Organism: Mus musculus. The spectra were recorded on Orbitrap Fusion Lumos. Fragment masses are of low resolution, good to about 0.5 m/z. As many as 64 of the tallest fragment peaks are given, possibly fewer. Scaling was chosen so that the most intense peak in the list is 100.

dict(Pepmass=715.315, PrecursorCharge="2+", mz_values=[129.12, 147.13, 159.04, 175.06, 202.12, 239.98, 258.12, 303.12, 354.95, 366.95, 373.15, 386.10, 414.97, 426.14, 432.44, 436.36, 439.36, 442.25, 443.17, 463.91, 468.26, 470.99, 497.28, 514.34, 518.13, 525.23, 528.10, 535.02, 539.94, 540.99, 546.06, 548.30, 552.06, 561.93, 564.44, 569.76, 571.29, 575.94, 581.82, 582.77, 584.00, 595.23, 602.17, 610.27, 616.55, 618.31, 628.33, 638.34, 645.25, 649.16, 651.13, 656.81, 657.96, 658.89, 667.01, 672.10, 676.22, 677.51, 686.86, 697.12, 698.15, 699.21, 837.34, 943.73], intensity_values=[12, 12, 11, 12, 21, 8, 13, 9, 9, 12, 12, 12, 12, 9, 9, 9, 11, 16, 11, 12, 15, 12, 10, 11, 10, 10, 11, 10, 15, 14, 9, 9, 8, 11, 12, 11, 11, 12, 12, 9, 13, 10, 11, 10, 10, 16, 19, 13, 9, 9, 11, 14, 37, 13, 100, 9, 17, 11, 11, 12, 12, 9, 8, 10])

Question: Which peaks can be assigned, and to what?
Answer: y1-H2O (129.12), y1 (147.13), b2 (202.12), y2-H2O (258.12), b3 (303.12), y3 or b4-NH3 (373.15), y4-H3PO4 (442.25), y10²⁺ (564.44), y6-H3PO4 (628.33)

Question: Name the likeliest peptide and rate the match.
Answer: SNTSSVQSVS[Phospho]PEK
Assignment confidence: 0.95

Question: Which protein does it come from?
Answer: Retroelement silencing factor 1 (Resf1, Q5DTW7), residues 1133 to 1145.

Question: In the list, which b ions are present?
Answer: b2 and b3.